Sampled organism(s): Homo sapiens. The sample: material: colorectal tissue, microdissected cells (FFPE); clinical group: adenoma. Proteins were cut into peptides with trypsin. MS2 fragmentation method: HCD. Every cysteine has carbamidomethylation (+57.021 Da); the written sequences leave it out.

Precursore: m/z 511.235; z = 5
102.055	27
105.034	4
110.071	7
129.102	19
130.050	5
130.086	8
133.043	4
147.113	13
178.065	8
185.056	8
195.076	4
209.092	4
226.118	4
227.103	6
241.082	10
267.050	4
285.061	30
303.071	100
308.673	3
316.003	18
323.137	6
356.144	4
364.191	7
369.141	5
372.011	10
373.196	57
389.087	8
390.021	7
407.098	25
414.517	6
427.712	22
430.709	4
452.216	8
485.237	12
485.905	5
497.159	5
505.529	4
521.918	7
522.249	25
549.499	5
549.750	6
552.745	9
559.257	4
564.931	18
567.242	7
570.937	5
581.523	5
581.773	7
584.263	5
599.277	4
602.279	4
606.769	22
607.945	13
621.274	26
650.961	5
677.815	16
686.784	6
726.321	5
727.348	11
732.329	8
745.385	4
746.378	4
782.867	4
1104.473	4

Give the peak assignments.
102.055 immonium E, 110.071 immonium H, 129.102 y1-18, 130.086 y1-17, 147.113 y1, 308.673 y5^2, 356.144 int. PEE, 364.191 y6-18^2, 373.196 y6^2, 414.517 y10^3, 430.709 y7^2, 452.216 y11^3, 485.237 y12^3, 497.159 int. HEDD, 552.745 y9^2, 567.242 b5-17, 570.937 y14^3, 584.263 b5, 621.274 y10^2, 677.815 y11^2, 727.348 y12^2, 732.329 y18^3, 745.385 y6, 782.867 y13-17^2, 1104.473 y9

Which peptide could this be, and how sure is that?
DNKPEEEEQVIHEDDERPSEK, probability 99%

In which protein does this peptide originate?
Activating transcription factor 7-interacting protein 1 (ATF7IP, Q6VMQ6), residues 528 to 548.

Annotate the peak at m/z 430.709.
The peak at m/z 430.709 is y7^2: the last 7 residues (DERPSEK), charge 2+.

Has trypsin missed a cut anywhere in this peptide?
It has none.

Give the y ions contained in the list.
y1, y5, y6, y7, y9, y10, y11, y12, y14 and y18.